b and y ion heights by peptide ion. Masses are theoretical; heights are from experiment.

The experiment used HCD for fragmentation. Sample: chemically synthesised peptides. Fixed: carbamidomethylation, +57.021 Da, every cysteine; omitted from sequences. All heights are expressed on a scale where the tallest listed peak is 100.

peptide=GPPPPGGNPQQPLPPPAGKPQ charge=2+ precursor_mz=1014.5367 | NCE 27
147.076	1	y1
155.081	30	b2
244.129	18	y2
252.134	18	b3
349.187	11	b4
372.224	4	y3
429.246	5	y4
446.240	2	b5
500.283	1	y5
503.261	3	b6
560.283	4	b7
597.336	5	y6
674.326	10	b8
694.388	15	y7
771.378	1	b9
791.441	70	y8
840.447	4	y17^2+
888.973	16	y18^2+
899.437	4	b10
904.525	1	y9
937.500	100	y19^2+
941.502	2	b20^2+
986.026	9	y20^2+
1001.578	17	y10
1027.496	15	b11
1124.548	1	b12
1129.636	1	y11
1237.632	47	b13
1334.685	6	b14
1354.748	16	y13
1431.738	2	b15
1468.791	2	y14
1525.812	3	y15
1582.834	2	y16
1599.828	2	b17
1656.849	1	b18
1679.886	10	y17
1776.939	20	y18
1784.944	3	b19
1873.992	13	y19

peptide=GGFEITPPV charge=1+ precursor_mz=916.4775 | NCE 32
215.139	24	y2
262.119	4	b3
312.192	100	y3
391.161	8	b4
413.239	7	y4
504.245	2	b5
605.293	5	b6
702.346	1	b7

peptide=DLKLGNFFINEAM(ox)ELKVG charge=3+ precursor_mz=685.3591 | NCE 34
175.108	45	y2
229.118	25	b2
303.203	70	y3
346.686	3	y6^2+
357.213	9	b3
394.719	8	b7^2+
416.287	18	y4
468.253	5	b8^2+
470.297	22	b4
524.795	4	b9^2+
527.319	14	b5
545.329	16	y5
641.362	45	b6
646.338	12	b11^2+
681.856	4	b12^2+
692.365	26	y6
763.402	38	y7
788.430	100	b7
849.432	5	y15^2+
892.444	14	y8
935.499	60	b8
1006.487	39	y9
1048.583	13	b9
1119.571	16	y10
1162.625	6	b10
1362.705	5	b12